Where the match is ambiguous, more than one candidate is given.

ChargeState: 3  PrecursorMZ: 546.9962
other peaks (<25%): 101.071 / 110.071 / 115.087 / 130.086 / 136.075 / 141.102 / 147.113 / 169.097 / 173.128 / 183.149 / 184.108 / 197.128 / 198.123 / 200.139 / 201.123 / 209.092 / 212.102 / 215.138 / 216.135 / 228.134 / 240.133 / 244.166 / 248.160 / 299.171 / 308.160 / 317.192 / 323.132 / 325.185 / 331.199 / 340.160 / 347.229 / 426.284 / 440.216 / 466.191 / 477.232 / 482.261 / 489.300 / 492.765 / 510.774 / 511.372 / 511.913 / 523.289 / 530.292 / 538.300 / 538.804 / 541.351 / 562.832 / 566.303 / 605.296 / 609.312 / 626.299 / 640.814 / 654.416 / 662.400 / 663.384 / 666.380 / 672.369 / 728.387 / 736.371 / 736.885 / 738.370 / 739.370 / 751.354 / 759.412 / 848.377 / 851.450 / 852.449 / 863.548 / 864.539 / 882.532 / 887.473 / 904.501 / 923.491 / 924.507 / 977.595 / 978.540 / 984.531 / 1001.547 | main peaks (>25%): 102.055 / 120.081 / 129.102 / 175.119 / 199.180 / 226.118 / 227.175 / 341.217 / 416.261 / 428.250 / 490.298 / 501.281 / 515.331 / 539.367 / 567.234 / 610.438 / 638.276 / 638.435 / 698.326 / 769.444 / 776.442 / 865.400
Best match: GRVLIVPQNFVVAAR
Confidence: 0.99
Could also be: none found
Chemical formula: C75H127N23O18
Theoretical neutral mass: 1637.9729 Da
Error: -3.8 ppm
Share of listed intensity explained: 35%
Cleavages seen: 10 of 14
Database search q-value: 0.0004
Observed mass: 1637.967 Da
Cleavage: one end was not made by the enzyme
Stretches of unproven order: G1-L4
Matched peaks: 101.071: Imm-Q, 120.081: Imm-F, 175.119: y1, 317.192: y3, 325.185: VPQ internal, 340.160: PQN internal, 341.217: VVAA internal, 416.261: y4, 426.284: b4, 489.300: b9++, 492.765: y9-NH3++, 501.281: y9++, 511.372: a5, 515.331: y5, 539.367: b5, 562.832: b10++, 610.438: a6, 638.435: b6, 662.400: y6, 759.412: y7-NH3, 776.442: y7, 863.548: b8, 887.473: y8-NH3, 904.501: y8, 977.595: b9, 984.531: y9-NH3, 1001.547: y9

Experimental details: Sample conditions: material: tempeh; extract: SDS lysate, S-Trap tryptic peptides. Protease: trypsin. The instrument was Orbitrap Exploris 480, and the fragmentation method was HCD.